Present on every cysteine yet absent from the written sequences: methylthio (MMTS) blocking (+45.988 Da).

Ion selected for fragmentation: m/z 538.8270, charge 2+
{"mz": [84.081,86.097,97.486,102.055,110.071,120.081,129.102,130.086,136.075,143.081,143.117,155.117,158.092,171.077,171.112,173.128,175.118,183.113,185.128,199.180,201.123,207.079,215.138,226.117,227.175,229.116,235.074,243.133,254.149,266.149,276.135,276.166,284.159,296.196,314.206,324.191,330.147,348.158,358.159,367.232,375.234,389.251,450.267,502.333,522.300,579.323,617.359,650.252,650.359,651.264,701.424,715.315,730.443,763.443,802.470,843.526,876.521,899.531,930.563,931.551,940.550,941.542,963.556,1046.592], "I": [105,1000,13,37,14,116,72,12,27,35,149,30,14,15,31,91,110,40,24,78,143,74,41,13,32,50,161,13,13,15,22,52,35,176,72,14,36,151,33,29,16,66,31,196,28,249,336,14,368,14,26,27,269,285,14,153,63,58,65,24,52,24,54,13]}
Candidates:
1. LSILAGFISR (very high)
Mods: none
Elemental formula: C50H85N13O13
Calculated monoisotopic mass: 1075.6390 Da
Mass error: +0.4 ppm
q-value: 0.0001
Species: Saccharomyces cerevisiae
Observed mass: 1075.639 Da
Order taken from the database: I8-S9
Labelled peaks:
  86.10 imm. L/I
  120.08 imm. F
  158.09 y1-NH3+
  173.13 a2+
  175.12 y1+
  183.11 b2-H2O+
  185.13 LA internal
  199.18 IL-CO internal
  201.12 b2+
  227.18 IL internal
  276.14 AGF internal
  296.20 b3-H2O+
  314.21 b3+
  375.23 y3+
  522.30 y4+
  579.32 y5+
  650.36 y6+
  763.44 y7+
  876.52 y8+
  963.56 y9+

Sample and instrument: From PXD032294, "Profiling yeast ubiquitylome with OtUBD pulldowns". This one is from Saccharomyces cerevisiae. Sample details: material: whole cell lysate, affinity pulldown eluate; medium: YPD; time: mid-exponential phase. The proteins were cleaved with trypsin. Acquisition was done on Q Exactive.